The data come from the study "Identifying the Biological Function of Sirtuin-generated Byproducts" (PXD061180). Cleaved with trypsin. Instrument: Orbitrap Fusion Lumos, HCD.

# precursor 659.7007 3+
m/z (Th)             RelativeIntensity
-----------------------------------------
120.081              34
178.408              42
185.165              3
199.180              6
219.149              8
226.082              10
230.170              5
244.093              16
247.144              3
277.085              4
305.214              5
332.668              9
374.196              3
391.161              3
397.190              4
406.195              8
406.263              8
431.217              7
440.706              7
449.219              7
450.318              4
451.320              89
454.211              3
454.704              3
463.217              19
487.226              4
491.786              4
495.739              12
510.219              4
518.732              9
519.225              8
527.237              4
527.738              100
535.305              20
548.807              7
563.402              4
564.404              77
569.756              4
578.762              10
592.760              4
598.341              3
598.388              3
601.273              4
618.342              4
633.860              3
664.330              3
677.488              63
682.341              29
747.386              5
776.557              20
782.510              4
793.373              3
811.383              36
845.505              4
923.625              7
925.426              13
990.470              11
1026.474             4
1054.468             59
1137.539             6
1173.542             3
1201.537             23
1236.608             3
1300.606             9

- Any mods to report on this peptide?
  Yes, modified as follows: a TMTpro tag on the N-terminus, oxidation on M3 and a TMTpro tag on K11.

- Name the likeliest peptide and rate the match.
  [TMTpro]-TEM[Oxidation]ENEFVLIK[TMTpro] - 0.99

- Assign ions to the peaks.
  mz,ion
120.081,imm F
219.149,int(FV-CO)
226.082,int(EN-H2O)
244.093,int(EN)
247.144,int(FV)
277.085,int(EM[Oxidation])
305.214,tag ion
391.161,int(NEF)
406.263,b1
451.320,y1
535.305,b2
564.404,y2
618.342,b3-CH4SO
664.330,b3-H2O
677.488,y3
682.341,b3
747.386,b4-CH4SO
776.557,y4
793.373,b4-H2O
811.383,b4
923.625,y5
925.426,b5
990.470,b6-CH4SO
1026.474,a6
1054.468,b6
1137.539,b7-CH4SO
1173.542,a7
1201.537,b7
1236.608,b8-CH4SO
1300.606,b8

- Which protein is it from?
  Keratin, type II cytoskeletal 8 (KRT8, P05787), residues 187 to 197.

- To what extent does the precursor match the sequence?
  Calculated m/z 659.7001 implies an error of +0.9 ppm.